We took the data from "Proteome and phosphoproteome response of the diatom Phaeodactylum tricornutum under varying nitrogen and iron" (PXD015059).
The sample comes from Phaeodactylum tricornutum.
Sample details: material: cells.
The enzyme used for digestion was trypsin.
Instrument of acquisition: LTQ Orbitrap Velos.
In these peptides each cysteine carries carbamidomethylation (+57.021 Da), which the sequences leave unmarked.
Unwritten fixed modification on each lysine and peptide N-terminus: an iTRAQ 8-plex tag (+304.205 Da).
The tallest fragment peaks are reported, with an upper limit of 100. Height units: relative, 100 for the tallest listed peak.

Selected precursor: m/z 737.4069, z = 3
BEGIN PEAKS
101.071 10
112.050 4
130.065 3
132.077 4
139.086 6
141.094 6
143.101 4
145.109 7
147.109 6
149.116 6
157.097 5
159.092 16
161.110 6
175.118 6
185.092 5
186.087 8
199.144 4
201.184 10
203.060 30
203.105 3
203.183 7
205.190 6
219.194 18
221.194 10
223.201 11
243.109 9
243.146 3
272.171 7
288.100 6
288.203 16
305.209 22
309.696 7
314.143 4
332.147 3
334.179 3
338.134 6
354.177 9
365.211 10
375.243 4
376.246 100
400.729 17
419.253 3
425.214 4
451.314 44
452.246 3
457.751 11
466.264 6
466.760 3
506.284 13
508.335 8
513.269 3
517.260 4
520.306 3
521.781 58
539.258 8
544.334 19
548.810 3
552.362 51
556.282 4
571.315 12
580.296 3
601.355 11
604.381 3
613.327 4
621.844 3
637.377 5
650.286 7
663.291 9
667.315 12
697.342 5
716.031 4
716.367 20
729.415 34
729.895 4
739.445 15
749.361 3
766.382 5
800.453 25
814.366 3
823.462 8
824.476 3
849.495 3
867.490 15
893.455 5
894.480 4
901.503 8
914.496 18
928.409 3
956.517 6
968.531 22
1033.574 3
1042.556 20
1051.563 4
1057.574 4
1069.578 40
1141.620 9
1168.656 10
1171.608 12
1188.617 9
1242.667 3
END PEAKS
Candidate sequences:
#1 APAGQANQVTTEWTK (0.99)
PTMs: only the fixed ones | Molecular formula: C83[13C]14H156N26[15N]2O30 | Monoisotopic mass: 2209.1953 Da | Share of listed intensity explained: 48% | Bond coverage: 12 of 14 | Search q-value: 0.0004 | Species: Phaeodactylum tricornutum | Precursor neutral mass: 2209.199 Da
Annotated peaks: 101.071 imm. Q; 159.092 imm. W; 186.087 int(GQ); 243.109 int(NQ); 305.209 whole tag; 314.143 int(QAN); 354.177 int(PAGQ); 376.246 b1; 425.214 int(PAGQA); 451.314 y1; 539.258 int(PAGQAN); 544.334 b3; 552.362 y2; 601.355 b4; 729.415 b5; 800.453 b6; 867.490 y4; 914.496 b7; 968.531 y5; 1042.556 b8; 1051.563 y6-H2O; 1069.578 y6; 1141.620 b9; 1168.656 y7; 1242.667 b10